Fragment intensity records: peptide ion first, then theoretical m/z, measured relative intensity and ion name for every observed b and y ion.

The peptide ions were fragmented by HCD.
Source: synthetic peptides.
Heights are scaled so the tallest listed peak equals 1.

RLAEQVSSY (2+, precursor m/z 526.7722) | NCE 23
```text
182.08  0.60 "y1"
269.11  0.72 "y2"
270.19  0.01 "b2"
299.67  0.08 "b5++"
341.23  0.02 "b3"
349.20  0.17 "b6++"
356.15  0.28 "y3"
392.72  0.18 "b7++"
436.24  0.03 "b8++"
455.21  0.05 "y4"
470.27  0.08 "b4"
583.27  0.02 "y5"
598.33  0.39 "b5"
697.40  1.00 "b6"
712.31  0.01 "y6"
784.43  0.89 "b7"
871.46  0.65 "b8"
```

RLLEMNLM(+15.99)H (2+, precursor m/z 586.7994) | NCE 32
```text
156.08  1.00 "y1"
256.66  0.01 "b4++"
270.19  0.01 "b2"
303.11  0.08 "y2"
379.20  0.02 "b6++"
383.28  0.03 "b3"
416.20  0.02 "y3"
435.75  0.02 "b7++"
512.32  0.09 "b4"
530.24  0.01 "y4"
643.36  0.08 "b5"
757.40  0.34 "b6"
790.32  0.01 "y6"
870.49  0.25 "b7"
903.41  0.01 "y7"
1017.52  0.19 "b8"
```

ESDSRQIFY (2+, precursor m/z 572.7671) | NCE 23
```text
182.08  0.71 "y1"
217.08  0.05 "b2"
329.15  1.00 "y2"
332.11  0.01 "b3"
352.15  0.03 "b6++"
408.70  0.18 "b7++"
442.23  0.02 "y3"
482.23  0.32 "b8++"
508.25  0.01 "y8++"
570.29  0.01 "y4"
575.24  0.03 "b5"
703.30  0.11 "b6"
726.39  0.03 "y5"
813.43  0.06 "y6"
816.38  0.93 "b7"
928.45  0.14 "y7"
963.45  0.49 "b8"
1015.48  0.03 "y8"
```

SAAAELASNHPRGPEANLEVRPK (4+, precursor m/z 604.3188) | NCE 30
```text
147.11  0.10 "y1"
159.08  0.78 "b2"
230.11  0.42 "b3"
244.17  0.06 "y2"
301.15  0.08 "b4"
371.23  0.03 "y6++"
430.19  0.08 "b5"
488.28  0.03 "y13+++"
499.34  0.17 "y4"
533.96  0.03 "y14+++"
543.28  0.08 "b6"
571.98  0.03 "y15+++"
600.99  0.20 "y16+++"
624.67  0.52 "y17+++"
628.38  0.15 "y5"
662.36  0.65 "y18+++"
701.35  0.05 "b8"
705.37  0.49 "y19+++"
724.37  0.05 "b21+++"
729.05  0.67 "y20+++"
731.91  0.33 "y13++"
752.73  1.00 "y21+++"
776.41  0.05 "y22+++"
780.38  0.07 "b16++"
837.40  0.16 "b17++"
857.46  0.05 "y15++"
900.98  0.16 "y16++"
936.50  0.19 "y17++"
993.04  0.05 "y18++"
```

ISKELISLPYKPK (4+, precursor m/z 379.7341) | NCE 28
```text
147.11  0.14 "y1"
201.12  0.14 "b2"
244.17  0.26 "y2"
316.69  0.77 "y5++"
372.26  0.12 "y3"
373.23  0.06 "y6++"
457.27  0.03 "b12+++"
458.26  0.13 "b4"
468.28  0.03 "y12+++"
535.32  0.17 "y4"
571.34  0.19 "b5"
632.38  1.00 "y5"
745.46  0.04 "y6"
771.46  0.10 "b7"
832.49  0.10 "y7"
```

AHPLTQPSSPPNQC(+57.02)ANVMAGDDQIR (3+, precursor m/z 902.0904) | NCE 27
```text
175.12  0.06 "y1"
209.10  0.18 "b2"
416.26  0.08 "y3"
419.24  0.05 "b4"
453.21  0.02 "y8++"
508.76  0.02 "b10++"
520.29  0.05 "b5"
531.29  0.12 "y4"
646.32  0.07 "y5"
648.35  0.37 "b6"
678.34  0.08 "b13++"
703.34  0.41 "y6"
739.33  0.02 "y13++"
758.35  0.10 "b14++"
774.37  0.53 "y7"
793.87  0.08 "b15++"
832.43  0.08 "b8"
844.88  0.06 "y15++"
850.89  0.13 "b16++"
893.40  1.00 "y16++"
900.43  0.34 "b17++"
905.41  1.00 "y8"
919.46  0.43 "b9"
936.92  0.07 "y17++"
965.95  0.05 "b18++"
1001.47  0.03 "b19++"
1004.48  0.23 "y9"
1016.52  0.02 "b10"
1028.96  0.11 "y19++"
1029.98  0.10 "b20++"
1118.53  0.29 "y10"
1189.56  0.25 "y11"
1227.61  0.07 "b12"
1248.58  0.04 "y23++"
1349.59  0.14 "y12"
1355.67  0.05 "b13"
1477.65  0.02 "y13"
1586.74  0.03 "b15"
1591.70  0.03 "y14"
1688.75  0.03 "y15"
```

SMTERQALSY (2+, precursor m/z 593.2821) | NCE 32
```text
182.08  0.91 "y1"
219.08  0.17 "b2"
269.11  1.00 "y2"
367.17  0.04 "b6++"
382.20  0.03 "y3"
402.69  0.07 "b7++"
502.75  0.04 "b9++"
605.27  0.13 "b5"
733.33  0.14 "b6"
737.39  0.10 "y6"
804.37  0.74 "b7"
866.44  0.11 "y7"
917.45  0.96 "b8"
967.48  0.67 "y8"
1004.48  0.34 "b9"
```

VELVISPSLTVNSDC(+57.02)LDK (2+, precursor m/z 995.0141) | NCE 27
```text
147.11  0.01 "y1"
229.12  0.31 "b2"
262.14  0.02 "y2"
342.20  0.76 "b3"
375.22  0.01 "y3"
441.27  0.47 "b4"
535.25  0.04 "y4"
554.35  0.12 "b5"
641.39  0.07 "b6"
650.28  0.02 "y5"
674.82  0.14 "y12++"
718.34  0.09 "y13++"
737.31  0.06 "y6"
738.44  0.01 "b7"
774.88  0.02 "y14++"
824.42  0.02 "y15++"
825.47  0.01 "b8"
851.36  0.12 "y7"
880.96  0.01 "y16++"
938.56  0.01 "b9"
950.42  0.07 "y8"
1051.47  0.16 "y9"
1164.56  0.05 "y10"
1251.59  0.07 "y11"
1348.64  1.00 "y12"
1435.67  0.89 "y13"
1548.76  0.41 "y14"
1647.83  0.06 "y15"
1760.91  0.01 "y16"
```

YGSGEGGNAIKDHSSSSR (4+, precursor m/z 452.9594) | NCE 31
```text
175.12  0.05 "y1"
221.09  0.29 "b2"
308.12  0.03 "b3"
330.66  0.06 "y6++"
349.18  0.05 "y3"
388.17  0.04 "y7++"
401.20  0.04 "y11+++"
420.21  0.03 "y12+++"
436.22  0.18 "y4"
439.22  0.17 "y13+++"
452.22  0.23 "y8++"
482.23  0.11 "y14+++"
501.24  0.35 "y15+++"
508.76  0.20 "y9++"
523.25  0.26 "y5"
530.25  0.36 "y16+++"
544.28  0.23 "y10++"
549.26  0.28 "y17+++"
601.30  0.15 "y11++"
629.81  0.22 "y12++"
658.32  1.00 "y13++"
660.31  0.09 "y6"
722.84  0.18 "y14++"
751.35  0.35 "y15++"
775.33  0.13 "y7"
903.43  0.10 "y8"
```

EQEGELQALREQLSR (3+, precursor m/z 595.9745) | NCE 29
```text
258.11  0.09 "b2"
262.15  0.01 "y2"
375.24  0.02 "y3"
387.15  0.01 "b3"
394.72  0.10 "y6++"
444.17  0.01 "b4"
451.26  0.11 "y7++"
486.78  0.38 "y8++"
503.29  0.03 "y4"
550.81  0.47 "y9++"
607.35  0.79 "y10++"
632.34  0.02 "y5"
671.88  0.19 "y11++"
700.39  0.98 "y12++"
764.91  1.00 "y13++"
828.94  0.02 "y14++"
```

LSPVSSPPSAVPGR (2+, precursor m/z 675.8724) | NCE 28
```text
175.12  0.01 "y1"
201.12  0.04 "b2"
232.14  0.01 "y2"
298.18  0.02 "b3"
329.19  0.28 "y3"
342.20  0.01 "y7++"
390.72  0.30 "y8++"
397.24  0.07 "b4"
428.26  0.03 "y4"
434.24  0.01 "y9++"
477.75  0.01 "y10++"
484.28  0.03 "b5"
499.30  0.01 "y5"
571.31  0.06 "b6"
575.81  1.00 "y12++"
586.33  0.02 "y6"
619.33  0.06 "y13++"
668.36  0.01 "b7"
683.38  0.13 "y7"
780.44  0.93 "y8"
867.47  0.28 "y9"
923.48  0.01 "b10"
954.50  0.61 "y10"
1022.55  0.03 "b11"
1053.57  0.08 "y11"
1150.62  0.07 "y12"
```